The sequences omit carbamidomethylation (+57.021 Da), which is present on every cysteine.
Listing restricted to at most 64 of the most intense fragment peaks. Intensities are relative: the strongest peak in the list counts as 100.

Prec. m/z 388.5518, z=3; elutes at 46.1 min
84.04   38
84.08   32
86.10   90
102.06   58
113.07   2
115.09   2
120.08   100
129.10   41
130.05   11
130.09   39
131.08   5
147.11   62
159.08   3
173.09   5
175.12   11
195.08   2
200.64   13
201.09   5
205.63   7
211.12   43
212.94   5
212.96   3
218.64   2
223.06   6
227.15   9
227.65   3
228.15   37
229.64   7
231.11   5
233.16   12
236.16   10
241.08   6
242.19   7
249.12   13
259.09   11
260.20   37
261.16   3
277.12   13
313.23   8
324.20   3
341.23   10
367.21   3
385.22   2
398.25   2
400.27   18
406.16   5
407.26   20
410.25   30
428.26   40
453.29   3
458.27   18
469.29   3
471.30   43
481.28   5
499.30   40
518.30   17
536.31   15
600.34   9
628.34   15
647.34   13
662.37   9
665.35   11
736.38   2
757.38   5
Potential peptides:
1) ARLSAEEFLK (0.99)
Molecular formula: C52H86N14O16 | Cleavages seen: 8 of 9 | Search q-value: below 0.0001 | Source protein: Actin-related protein 2/3 complex subunit 4 (DPMN_120424, A0A9D4GJS2) | Residues: 157-166 | Neutral mass: 1162.634 Da | Order not fixed by the main ion series: A1-R2
Assigned peaks:
| m/z | ion |
|---|---|
| 84.04 | E-18 immonium |
| 84.08 | K-17 immonium |
| 86.10 | L/I immonium |
| 102.06 | E immonium |
| 120.08 | F immonium |
| 129.10 | y1-18 |
| 130.09 | y1-17 |
| 131.08 | int SA-28 |
| 147.11 | y1 |
| 159.08 | int SA |
| 173.09 | int AE-28 |
| 201.09 | int AE |
| 205.63 | b4-18^2 |
| 211.12 | b2-17 |
| 228.15 | b2 |
| 233.16 | int FL-28 |
| 241.08 | int EE-18 |
| 242.19 | y2-18 |
| 249.12 | int EF-28 |
| 259.09 | int EE |
| 260.20 | y2 |
| 261.16 | int FL |
| 277.12 | int EF |
| 313.23 | a3 |
| 324.20 | b3-17 |
| 341.23 | b3 |
| 400.27 | a4 |
| 406.16 | int EEF |
| 407.26 | y3 |
| 410.25 | b4-18 |
| 428.26 | b4 |
| 471.30 | a5 |
| 481.28 | b5-18 |
| 499.30 | b5 |
| 518.30 | y4-18 |
| 536.31 | y4 |
| 628.34 | b6 |
| 647.34 | y5-18 |
| 665.35 | y5 |
| 736.38 | y6 |
| 757.38 | b7 |

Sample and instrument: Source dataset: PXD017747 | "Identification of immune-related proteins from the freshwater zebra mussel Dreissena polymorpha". Sample from Dreissena polymorpha. The peptides result from digestion with trypsin. Data acquired on Q Exactive HF.